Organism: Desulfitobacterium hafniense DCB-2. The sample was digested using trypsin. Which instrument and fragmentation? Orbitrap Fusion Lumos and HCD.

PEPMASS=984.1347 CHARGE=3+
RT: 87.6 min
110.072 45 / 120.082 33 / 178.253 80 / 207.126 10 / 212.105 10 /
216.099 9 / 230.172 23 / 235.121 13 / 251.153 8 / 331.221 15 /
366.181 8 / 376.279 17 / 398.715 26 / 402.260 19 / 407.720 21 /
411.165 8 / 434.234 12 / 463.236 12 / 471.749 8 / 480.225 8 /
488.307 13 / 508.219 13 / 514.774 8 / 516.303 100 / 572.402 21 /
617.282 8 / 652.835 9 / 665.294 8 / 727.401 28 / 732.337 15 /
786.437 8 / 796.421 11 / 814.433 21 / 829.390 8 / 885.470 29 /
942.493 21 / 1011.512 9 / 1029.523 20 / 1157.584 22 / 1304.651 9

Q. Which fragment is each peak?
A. {"y6": 732.337, "y7 +P": 829.390, "b1 +[TMT6plex]-T": 331.221, "b2 +A": 402.260, "b3 +N": 516.303, "b5 +PN": 727.401, "b6 +S": 814.433, "b7 +A": 885.470, "b8 +G": 942.493, "b9 +S": 1029.523, "b10 +Q": 1157.584, "b11 +F": 1304.651, "b6-H2O": 796.421, "b9-H2O": 1011.512, "a3": 488.307, "a6": 786.437, "internal PH-CO": 207.126, "internal NP": 212.105, "internal SQ": 216.099, "internal PH": 235.121, "internal HL": 251.153, "internal HLD": 366.181, "internal HADS": 411.165, "internal PHLD": 463.236, "immonium H": 110.072, "immonium F": 120.082, "intact tag": 230.172}

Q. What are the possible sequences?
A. [TMT6plex]-TANPNSAGSQFFLM[Oxidation]HADSPHLDGQY, highly likely; alternatively [TMT6plex]-TANPNSAGSQFFLMH[Oxidation]ADSPHLDGQY, less likely

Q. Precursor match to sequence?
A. The error is +9.1 ppm relative to the theoretical m/z of 984.1258.

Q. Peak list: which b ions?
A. b1, b2, b3, b5, b6, b7, b8, b9, b10 and b11.

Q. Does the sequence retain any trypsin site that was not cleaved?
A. None were missed.

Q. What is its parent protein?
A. Peptidyl-prolyl cis-trans isomerase (Dhaf_2997, B8FYU7), residues 104 to 128.